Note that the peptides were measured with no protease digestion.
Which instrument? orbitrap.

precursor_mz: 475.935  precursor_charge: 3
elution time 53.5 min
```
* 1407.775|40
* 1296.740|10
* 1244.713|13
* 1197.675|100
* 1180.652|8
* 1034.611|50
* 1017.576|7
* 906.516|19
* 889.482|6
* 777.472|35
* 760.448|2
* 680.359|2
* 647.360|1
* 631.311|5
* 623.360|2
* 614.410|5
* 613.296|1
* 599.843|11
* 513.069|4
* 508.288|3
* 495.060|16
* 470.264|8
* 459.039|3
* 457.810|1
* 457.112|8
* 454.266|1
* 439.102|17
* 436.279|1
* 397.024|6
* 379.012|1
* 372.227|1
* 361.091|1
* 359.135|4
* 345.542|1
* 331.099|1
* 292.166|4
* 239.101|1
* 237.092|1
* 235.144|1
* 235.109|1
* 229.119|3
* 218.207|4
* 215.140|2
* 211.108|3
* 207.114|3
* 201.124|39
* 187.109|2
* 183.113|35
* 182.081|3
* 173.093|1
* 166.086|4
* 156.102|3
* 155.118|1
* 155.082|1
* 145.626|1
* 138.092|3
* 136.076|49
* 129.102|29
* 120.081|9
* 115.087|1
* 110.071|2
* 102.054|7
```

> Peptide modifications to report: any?
No.

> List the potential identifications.
EVYKELRLRGY (almost certain)

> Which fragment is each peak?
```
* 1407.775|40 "?"
* 1296.740|10 "y10"
* 1244.713|13 "b10"
* 1197.675|100 "y9"
* 1180.652|8 "y9-NH3"
* 1034.611|50 "y8"
* 1017.576|7 "y8-NH3"
* 906.516|19 "y7"
* 889.482|6 "y7-NH3"
* 777.472|35 "y6"
* 760.448|2 "y6-NH3"
* 680.359|2 "?"
* 647.360|1 "y5-NH3"
* 631.311|5 "b5-H2O"
* 623.360|2 "?"
* 614.410|5 "?"
* 613.296|1 "?"
* 599.843|11 "?"
* 513.069|4 "?"
* 508.288|3 "y4"
* 495.060|16 "?"
* 470.264|8 "?"
* 459.039|3 "?"
* 457.810|1 "?"
* 457.112|8 "?"
* 454.266|1 "?"
* 439.102|17 "?"
* 436.279|1 "?"
* 397.024|6 "?"
* 379.012|1 "?"
* 372.227|1 "?"
* 361.091|1 "?"
* 359.135|4 "?"
* 345.542|1 "y8^3+"
* 331.099|1 "?"
* 292.166|4 "int(YK)"
* 239.101|1 "y2"
* 237.092|1 "?"
* 235.144|1 "?"
* 235.109|1 "?"
* 229.119|3 "b2"
* 218.207|4 "?"
* 215.140|2 "?"
* 211.108|3 "b2-H2O"
* 207.114|3 "?"
* 201.124|39 "a2"
* 187.109|2 "?"
* 183.113|35 "?"
* 182.081|3 "y1"
* 173.093|1 "?"
* 166.086|4 "?"
* 156.102|3 "?"
* 155.118|1 "?"
* 155.082|1 "?"
* 145.626|1 "?"
* 138.092|3 "?"
* 136.076|49 "imm Y"
* 129.102|29 "?"
* 120.081|9 "?"
* 115.087|1 "?"
* 110.071|2 "?"
* 102.054|7 "a1"
```